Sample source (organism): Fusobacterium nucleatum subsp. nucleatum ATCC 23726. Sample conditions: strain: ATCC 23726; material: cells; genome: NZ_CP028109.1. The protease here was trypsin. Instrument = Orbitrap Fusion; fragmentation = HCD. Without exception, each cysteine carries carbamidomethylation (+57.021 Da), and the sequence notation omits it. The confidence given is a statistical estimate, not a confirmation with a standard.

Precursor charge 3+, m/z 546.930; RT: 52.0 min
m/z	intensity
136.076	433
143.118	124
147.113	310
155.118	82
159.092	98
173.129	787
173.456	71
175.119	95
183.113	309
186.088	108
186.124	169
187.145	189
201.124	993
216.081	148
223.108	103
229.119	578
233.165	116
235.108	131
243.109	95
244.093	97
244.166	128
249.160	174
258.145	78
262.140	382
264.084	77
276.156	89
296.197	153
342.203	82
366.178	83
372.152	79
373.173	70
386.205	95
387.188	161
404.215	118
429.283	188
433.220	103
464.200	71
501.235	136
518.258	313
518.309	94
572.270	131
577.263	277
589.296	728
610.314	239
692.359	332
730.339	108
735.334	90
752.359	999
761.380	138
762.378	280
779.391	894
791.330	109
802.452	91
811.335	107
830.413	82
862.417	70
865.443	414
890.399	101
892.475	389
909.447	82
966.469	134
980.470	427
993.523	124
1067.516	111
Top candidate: KANEETGFGKWEDK (almost certain, 99%)
PTMs: none | Monoisotopic mass: 1637.7686 Da | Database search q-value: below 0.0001 | Protein match: Acetaldehyde dehydrogenase (Acetylating) (HMPREF0397_1819, D5RF33) | Location: 54-67 | Protein's organism: Fusobacterium nucleatum | Neutral mass: 1637.768 Da | Order taken from the database: K1-E5, G9-K10, W11-E12
Matched peaks: y2 at 262.140 | y1 at 147.113 | b2-NH3 at 183.113 | y6 at 762.378 | y4 at 577.263 | y8 at 966.469 | b5 at 572.270 | y9 at 1067.516 | b7 at 730.339 | immonium W at 159.092 | y7 at 909.447 | y3-H2O at 373.173
Probably co-isolated: IDIYANQEK, 2+, precursor 547.28. Ions: b2 at 229.119 | y2 at 276.156 | b3 at 342.203 | y3 at 404.215 | y4 at 518.258 | y5 at 589.296 | y6 at 752.359 | y7 at 865.443 | y8 at 980.470